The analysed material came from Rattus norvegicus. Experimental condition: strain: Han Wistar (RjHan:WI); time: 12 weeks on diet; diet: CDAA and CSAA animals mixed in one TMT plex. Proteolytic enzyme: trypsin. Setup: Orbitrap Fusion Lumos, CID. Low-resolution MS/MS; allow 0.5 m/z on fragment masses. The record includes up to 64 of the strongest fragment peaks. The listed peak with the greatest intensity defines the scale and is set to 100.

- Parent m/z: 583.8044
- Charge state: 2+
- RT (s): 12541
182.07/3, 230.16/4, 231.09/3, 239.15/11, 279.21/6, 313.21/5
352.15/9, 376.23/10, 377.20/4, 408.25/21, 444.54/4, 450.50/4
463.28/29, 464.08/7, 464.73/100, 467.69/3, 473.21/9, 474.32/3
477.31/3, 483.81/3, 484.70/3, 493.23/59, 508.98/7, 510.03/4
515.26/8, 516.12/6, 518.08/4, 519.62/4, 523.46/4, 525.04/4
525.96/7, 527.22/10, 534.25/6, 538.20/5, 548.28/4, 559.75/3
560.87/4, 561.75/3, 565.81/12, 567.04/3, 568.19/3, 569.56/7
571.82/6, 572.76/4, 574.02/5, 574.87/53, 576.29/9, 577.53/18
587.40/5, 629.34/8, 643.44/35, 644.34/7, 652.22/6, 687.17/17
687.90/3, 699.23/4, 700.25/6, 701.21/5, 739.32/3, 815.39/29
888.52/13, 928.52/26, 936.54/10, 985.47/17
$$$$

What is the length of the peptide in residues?
The peptide is 8 residues long.

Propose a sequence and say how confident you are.
  (+229.16)-DAVNWLGY (very strong, 99%)

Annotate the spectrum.
574.87  precursor-H2O^2+
815.39  b5
928.52  b6
985.47  b7
239.15  y2
352.15  y3
629.34  b4
515.26  b3
652.22  y5
538.20  y4
182.07  y1

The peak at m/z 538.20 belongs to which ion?
m/z 538.20 is assigned as y4, that is, the last 4 residues (WLGY), charge 1+.

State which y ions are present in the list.
y1, y2, y3, y4 and y5.

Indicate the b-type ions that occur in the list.
b3, b4, b5, b6 and b7.

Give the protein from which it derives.
U5 small nuclear ribonucleoprotein 200 kDa helicase (Snrnp200, F1LNJ2), residues 915 to 922; the same sequence is also encoded elsewhere (other genes: 1).